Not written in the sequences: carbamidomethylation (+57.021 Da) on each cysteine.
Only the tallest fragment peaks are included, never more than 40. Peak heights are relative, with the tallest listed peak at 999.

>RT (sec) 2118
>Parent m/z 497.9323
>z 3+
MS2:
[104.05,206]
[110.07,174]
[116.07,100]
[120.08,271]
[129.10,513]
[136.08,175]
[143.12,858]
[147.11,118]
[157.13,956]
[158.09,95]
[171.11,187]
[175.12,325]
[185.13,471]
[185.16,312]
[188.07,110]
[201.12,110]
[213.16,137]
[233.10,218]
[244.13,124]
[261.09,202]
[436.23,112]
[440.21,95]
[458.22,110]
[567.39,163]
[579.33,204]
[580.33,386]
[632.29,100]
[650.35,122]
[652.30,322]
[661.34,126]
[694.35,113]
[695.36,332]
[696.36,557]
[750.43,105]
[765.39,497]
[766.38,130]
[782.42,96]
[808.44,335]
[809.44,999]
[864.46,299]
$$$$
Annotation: 120.08 = imm. F, 143.12 = a2, 158.09 = y1-NH3, 171.11 = b2, 175.12 = y1, 436.23 = y3, 458.22 = internal VDDK, 652.30 = y5, 661.34 = y11 2+, 765.39 = y6, 864.46 = y7
Candidates, best first:
#1 GIVDDKVISEFNR | almost certain
Modified residues: none; Mass error: +1.4 ppm; Bond coverage: 6 of 12; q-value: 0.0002; Taxon: Anaerostipes caccae; Residues whose order the peaks leave open: G1-I2, V3-K6, S9-E10, F11-N12

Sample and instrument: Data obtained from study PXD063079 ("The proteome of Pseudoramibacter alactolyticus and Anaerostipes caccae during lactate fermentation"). Species listed for the study: Anaerostipes caccae and Pseudoramibacter alactolyticus. Conditions of this sample: material: cells; time: mid-exponential phase. Proteins were cut into peptides with trypsin. Mass spectrometer: Q Exactive. Fragmentation method: HCD.